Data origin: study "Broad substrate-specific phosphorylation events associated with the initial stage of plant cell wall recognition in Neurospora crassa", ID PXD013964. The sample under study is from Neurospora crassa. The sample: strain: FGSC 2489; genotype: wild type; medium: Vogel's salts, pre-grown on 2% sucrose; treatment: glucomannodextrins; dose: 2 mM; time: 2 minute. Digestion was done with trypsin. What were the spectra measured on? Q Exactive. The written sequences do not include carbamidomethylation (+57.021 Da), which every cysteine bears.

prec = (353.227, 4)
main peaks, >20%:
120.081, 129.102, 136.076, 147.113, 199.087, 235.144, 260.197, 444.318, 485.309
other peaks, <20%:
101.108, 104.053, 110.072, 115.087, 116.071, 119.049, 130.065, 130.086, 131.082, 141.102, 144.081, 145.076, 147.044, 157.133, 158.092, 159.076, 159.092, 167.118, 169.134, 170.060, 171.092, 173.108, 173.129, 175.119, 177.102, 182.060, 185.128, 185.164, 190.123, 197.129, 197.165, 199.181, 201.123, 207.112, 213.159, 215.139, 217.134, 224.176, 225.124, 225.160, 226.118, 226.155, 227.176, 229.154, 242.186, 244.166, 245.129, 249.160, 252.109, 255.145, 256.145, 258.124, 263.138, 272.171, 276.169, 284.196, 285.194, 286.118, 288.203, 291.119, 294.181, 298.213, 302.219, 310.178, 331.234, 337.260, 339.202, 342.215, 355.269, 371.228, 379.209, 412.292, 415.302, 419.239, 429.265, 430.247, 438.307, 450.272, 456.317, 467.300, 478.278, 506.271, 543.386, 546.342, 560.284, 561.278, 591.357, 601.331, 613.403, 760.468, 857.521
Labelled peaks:
- y1 +K, 147.113
- y2 +L, 260.197
- y4 +PQ, 485.309
- y5 +K, 613.403
- y6 +F, 760.468
- y7 +P, 857.521
- y7++, 429.265
- b2 +KL, 242.186
- b3 +I, 355.269
- b4 +T, 456.317
- y1-H2O, 129.102
- y1-NH3, 130.086
- y3-NH3, 371.228
- y4-H2O, 467.300
- b2-H2O, 224.176
- b2-NH3, 225.160
- b3-H2O, 337.260
- b3-H2O++, 169.134
- b4-H2O, 438.307
- a1, 101.108
- PQL internal, 339.202
- F immonium, 120.081
Proposed peptide: KLITPPFKPQLK
Confidence: 0.99
Not ruled out: -
Modifications: none | Molecular formula: C69H116N16O15 | Theoretical neutral mass: 1408.8806 Da | Explained intensity: 29% | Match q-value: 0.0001 | From protein: non-specific serine/threonine protein kinase (stk-10, V5IQP2) | Organism: Neurospora crassa | Measured neutral mass: 1408.879 Da | Order not fixed by the main ion series: K1-L2, P9-Q10